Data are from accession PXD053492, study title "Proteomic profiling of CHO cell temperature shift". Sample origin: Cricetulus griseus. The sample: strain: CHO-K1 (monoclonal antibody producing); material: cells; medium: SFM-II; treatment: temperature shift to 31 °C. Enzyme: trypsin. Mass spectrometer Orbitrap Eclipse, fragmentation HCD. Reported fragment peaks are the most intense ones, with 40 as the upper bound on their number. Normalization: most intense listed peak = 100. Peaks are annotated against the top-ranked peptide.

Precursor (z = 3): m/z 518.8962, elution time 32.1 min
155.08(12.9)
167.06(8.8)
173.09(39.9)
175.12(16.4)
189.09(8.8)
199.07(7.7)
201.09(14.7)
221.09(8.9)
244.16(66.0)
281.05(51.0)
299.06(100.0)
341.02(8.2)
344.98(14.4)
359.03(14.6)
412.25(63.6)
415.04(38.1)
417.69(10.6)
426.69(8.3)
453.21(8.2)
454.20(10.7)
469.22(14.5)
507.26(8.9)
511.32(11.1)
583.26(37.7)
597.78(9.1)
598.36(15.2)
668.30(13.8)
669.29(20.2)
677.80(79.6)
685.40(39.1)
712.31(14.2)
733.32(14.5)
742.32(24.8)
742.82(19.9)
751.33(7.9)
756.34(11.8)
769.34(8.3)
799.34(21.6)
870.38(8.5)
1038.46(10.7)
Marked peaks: 175.12 -> y1 +R; 469.22 -> y3 +YM; 583.26 -> y4 +N; 712.31 -> y5 +E; 799.34 -> y6 +S; 870.38 -> y7 +A; 1038.46 -> y9 +PA; 597.78 -> y10^2 +R; 677.80 -> y11^2 +C[Carbamidomethyl]; 742.32 -> y12^2 +E; 201.09 -> b2 +AE; 756.34 -> b7; 669.29 -> y11-17^2; 733.32 -> y12-18^2; 173.09 -> a2
Best hit: AEC[Carbamidomethyl]RPAASENYMR (high)
Error: -3.0 ppm | Backbone bonds with an ion: 10 of 12 | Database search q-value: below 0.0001 | Neutral mass: 1553.667 Da | Residues the ladder does not order: P5-A6, Y11-M12
Probably co-isolated: SQHTVDTTSSVPAPK (3+, m/z 518.93): 244.16 -> y2; 412.25 -> y4; 454.20 -> b4; 511.32 -> y5; 668.30 -> b6; 769.34 -> b7